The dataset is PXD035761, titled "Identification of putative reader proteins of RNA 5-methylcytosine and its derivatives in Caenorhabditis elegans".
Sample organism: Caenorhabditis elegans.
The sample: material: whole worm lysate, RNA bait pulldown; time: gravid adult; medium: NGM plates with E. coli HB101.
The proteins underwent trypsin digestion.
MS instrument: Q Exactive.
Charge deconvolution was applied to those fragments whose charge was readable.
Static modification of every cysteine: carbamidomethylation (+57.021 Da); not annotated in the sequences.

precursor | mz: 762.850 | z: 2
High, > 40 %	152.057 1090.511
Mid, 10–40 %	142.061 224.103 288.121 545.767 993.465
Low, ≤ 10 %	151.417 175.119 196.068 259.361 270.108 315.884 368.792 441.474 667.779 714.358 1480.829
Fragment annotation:
175.12 y(1)
993.47 y(9)
1090.51 y(10)
545.77 y(10) 2+
288.12 b(3)
270.11 b(3)-H2O
Candidate: ESAFPTSESNNSVR, probability 0.90
Elemental formula: C62H97N19O26 | Intensity explained: 53% | Bonds covered: 4 of 13